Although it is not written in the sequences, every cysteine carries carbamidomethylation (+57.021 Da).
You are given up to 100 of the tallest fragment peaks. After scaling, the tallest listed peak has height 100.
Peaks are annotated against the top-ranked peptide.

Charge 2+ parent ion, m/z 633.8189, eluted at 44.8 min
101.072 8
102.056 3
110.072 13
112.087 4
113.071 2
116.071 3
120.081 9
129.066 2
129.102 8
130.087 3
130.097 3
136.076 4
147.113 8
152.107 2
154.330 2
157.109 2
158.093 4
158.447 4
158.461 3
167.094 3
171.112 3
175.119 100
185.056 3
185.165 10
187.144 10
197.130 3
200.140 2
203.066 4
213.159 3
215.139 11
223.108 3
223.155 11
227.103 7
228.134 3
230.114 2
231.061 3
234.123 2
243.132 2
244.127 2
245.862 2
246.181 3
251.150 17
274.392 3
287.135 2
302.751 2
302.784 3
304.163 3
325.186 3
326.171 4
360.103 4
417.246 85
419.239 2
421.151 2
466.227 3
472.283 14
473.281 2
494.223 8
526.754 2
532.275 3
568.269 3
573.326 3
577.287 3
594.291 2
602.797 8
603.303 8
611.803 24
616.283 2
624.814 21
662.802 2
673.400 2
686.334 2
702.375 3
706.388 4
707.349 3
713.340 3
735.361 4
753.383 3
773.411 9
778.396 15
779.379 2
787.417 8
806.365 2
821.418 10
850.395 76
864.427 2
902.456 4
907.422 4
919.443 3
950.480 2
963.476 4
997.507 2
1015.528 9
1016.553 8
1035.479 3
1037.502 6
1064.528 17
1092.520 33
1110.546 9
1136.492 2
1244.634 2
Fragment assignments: 175.119 -> y(1) | 304.163 -> y(2) | 417.246 -> y(3) | 532.275 -> y(4) | 603.303 -> y(5) | 702.375 -> y(6) | 773.411 -> y(7) | 526.754 -> y(9)(2+) | 577.287 -> y(10)(2+) | 215.139 -> b(2) | 494.223 -> b(4) | 735.361 -> b(7) | 850.395 -> b(8) | 963.476 -> b(9) | 1092.520 -> b(10) | 157.109 -> y(1)-H2O | 158.093 -> y(1)-NH3 | 287.135 -> y(2)-NH3 | 907.422 -> y(8)-NH3 | 1035.479 -> y(9)-NH3 | 568.269 -> y(10)-H2O(2+) | 197.130 -> b(2)-H2O | 325.186 -> b(3)-H2O | 326.171 -> b(3)-NH3 | 187.144 -> a(2) | 466.227 -> a(4) | 1064.528 -> a(10) | 624.814 -> precursor-H2O(2+) | 171.112 -> AV internal | 230.114 -> TQ internal | 243.132 -> LE internal | 101.072 -> immonium Q | 102.056 -> immonium E | 112.087 -> immonium R-NH3
Best candidate: LTQEAVADLER with a sodium ion in place of a proton (+21.982 Da); the site is not settled - 90%
Measured neutral mass: 1265.623 Da

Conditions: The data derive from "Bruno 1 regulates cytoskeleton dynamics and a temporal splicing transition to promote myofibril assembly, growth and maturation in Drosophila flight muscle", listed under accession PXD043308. Sample source (organism): Drosophila melanogaster. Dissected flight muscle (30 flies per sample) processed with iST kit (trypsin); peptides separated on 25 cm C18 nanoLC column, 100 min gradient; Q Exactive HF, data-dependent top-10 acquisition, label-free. Experimental condition: material: flight muscle. Proteolytic enzyme: trypsin. Instrument = Q Exactive HF; fragmentation = HCD.